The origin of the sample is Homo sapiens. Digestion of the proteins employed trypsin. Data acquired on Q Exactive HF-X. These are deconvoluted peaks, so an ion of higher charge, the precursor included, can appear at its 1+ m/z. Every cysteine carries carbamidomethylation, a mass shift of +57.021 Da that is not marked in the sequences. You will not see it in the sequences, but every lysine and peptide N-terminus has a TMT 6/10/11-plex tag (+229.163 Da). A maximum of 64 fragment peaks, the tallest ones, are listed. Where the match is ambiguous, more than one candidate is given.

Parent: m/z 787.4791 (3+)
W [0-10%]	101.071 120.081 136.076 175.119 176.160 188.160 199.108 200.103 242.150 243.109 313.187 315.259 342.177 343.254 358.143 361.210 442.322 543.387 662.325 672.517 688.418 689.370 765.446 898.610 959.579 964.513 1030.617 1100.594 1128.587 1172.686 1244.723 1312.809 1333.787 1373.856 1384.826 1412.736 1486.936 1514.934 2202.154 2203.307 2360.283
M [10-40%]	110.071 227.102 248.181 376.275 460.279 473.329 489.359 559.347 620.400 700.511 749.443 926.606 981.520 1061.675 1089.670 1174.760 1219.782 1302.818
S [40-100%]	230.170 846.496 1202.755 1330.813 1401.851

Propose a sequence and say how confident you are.
* LKPEYLQALPEMLK	near certain, 99%

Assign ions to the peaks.
  376.28 y(1)
  489.36 y(2)
  620.40 y(3)
  749.44 y(4)
  846.50 y(5)
  959.58 y(6)
  1030.62 y(7)
  343.25 b(1)
  700.51 b(2)
  926.61 b(4)
  1089.67 b(5)
  1202.76 b(6)
  1330.81 b(7)
  1401.85 b(8)
  1514.93 b(9)
  1312.81 b(7)-H2O
  1384.83 b(8)-NH3
  315.26 a(1)
  672.52 a(2)
  898.61 a(4)
  1061.68 a(5)
  1174.76 a(6)
  1302.82 a(7)
  1373.86 a(8)
  1486.94 a(9)
  199.11 int PE-CO
  200.10 int QA
  227.10 int PE
  242.15 int LQ
  313.19 int LQA
  358.14 int PEM
  101.07 Q immonium
  136.08 Y immonium
  230.17 cleaved tag

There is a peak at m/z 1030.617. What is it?
The peak at m/z 1030.617 comes from y(7), that is, the last 7 residues (ALPEMLK), charge 1+.

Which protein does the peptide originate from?
Glutathione S-transferase Mu 2 (GSTM2, P28161), residues 123 to 136.